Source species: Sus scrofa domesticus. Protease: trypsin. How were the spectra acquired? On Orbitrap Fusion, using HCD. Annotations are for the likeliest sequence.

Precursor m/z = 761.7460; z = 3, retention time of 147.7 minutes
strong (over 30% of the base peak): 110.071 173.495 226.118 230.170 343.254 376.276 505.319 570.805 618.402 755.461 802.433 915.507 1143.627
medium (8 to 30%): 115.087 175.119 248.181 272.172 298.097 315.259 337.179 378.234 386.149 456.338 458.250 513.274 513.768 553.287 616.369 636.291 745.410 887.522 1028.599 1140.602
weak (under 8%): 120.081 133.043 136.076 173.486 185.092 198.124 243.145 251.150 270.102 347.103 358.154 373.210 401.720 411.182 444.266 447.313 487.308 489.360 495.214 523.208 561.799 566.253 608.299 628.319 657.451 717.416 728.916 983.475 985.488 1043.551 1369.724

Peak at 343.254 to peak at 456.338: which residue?
The peaks are 113.084 apart, matching leucine or isoleucine (L/I) with residue mass 113.084.

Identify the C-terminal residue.
Lysine, K.

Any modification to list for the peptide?
Yes, the peptide carries a TMT 6/10/11-plex tag on the N-terminus, carbamidomethylation on C3, carbamidomethylation on C11 and a TMT 6/10/11-plex tag on K15.

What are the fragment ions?
y1 (376.276), y2 (505.319), y3 (618.402), y4 (755.461), y4(2+) (378.234), y5(2+) (458.250), y6 (1043.551), y7 (1140.602), y7(2+) (570.805), y8(2+) (628.319), b1 (343.254), b2 (456.338), b3 (616.369), b4 (745.410), b5 (802.433), b7 (1028.599), b8 (1143.627), y2-18 (487.308), y6-18(2+) (513.274), y6-17(2+) (513.768), y7-18(2+) (561.799), a1 (315.259), a4 (717.416), PQ-28 internal (198.124), PQ internal (226.118), HL internal (251.150), C[Carbamidomethyl]H-28 internal (270.102), C[Carbamidomethyl]H internal (298.097), C[Carbamidomethyl]EG internal (347.103), PQC[Carbamidomethyl] internal (386.149), C[Carbamidomethyl]HL internal (411.182), PQC[Carbamidomethyl]H internal (523.208), PQC[Carbamidomethyl]HL internal (636.291), imm H (110.071), imm C(cam) (133.043), tag ion (230.170)

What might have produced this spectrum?
[TMT6plex]-LLC[Carbamidomethyl]EGLLDPQC[Carbamidomethyl]HLEK[TMT6plex] (firm, 99%)

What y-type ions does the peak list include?
y1, y2, y3, y4, y5, y6, y7 and y8.

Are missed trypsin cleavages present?
It has none.

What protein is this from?
Ribonuclease inhibitor (RNH1, P10775), residues 127 to 141 (not unique: other genes encoding it, 13).